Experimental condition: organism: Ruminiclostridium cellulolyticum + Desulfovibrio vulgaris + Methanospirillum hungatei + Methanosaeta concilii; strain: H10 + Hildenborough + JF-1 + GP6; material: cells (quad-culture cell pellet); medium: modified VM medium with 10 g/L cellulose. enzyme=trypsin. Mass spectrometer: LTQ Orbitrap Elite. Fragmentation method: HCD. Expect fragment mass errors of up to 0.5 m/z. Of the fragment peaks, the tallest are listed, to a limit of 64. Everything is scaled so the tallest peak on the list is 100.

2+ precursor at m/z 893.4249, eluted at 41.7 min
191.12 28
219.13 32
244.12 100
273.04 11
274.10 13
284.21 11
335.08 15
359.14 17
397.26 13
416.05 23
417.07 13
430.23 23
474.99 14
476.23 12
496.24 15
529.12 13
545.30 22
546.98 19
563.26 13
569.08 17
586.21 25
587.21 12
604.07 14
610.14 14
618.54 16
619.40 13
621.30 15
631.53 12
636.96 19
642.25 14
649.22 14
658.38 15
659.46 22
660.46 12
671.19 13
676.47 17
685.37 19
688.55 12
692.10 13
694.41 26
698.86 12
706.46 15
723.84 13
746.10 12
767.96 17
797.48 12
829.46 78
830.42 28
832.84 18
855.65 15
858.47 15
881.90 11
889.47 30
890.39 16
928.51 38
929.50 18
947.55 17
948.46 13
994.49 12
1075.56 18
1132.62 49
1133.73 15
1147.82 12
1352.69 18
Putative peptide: FATNGYGFVGLNDADPK
ID confidence: 0.99
PTMs: none | Elemental formula: C81H116N20O26 | Matched intensity: 45% | Bonds covered: 11 of 16 | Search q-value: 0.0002 | Protein match: Extracellular solute-binding protein family 5 (Ccel_1768, B8I2X6) | Organism: Ruminiclostridium cellulolyticum | Observed mass: 1784.835 Da | Residues whose order the peaks leave open: F1-A2, T3-N4, G5-Y6, G10-L11, P16-K17
Ions assigned: 191.12 [a2] | 219.13 [b2] | 244.12 [y2] | 359.14 [y3] | 430.23 [y4] | 545.30 [y5] | 659.46 [y6] | 660.46 [y6 13C] | 694.41 [b7-NH3] | 829.46 [y8] | 830.42 [y8 13C] | 858.47 [b8] | 928.51 [y9] | 929.50 [y9 13C] | 1075.56 [y10] | 1132.62 [y11] | 1133.73 [y11 13C] | 1352.69 [y13]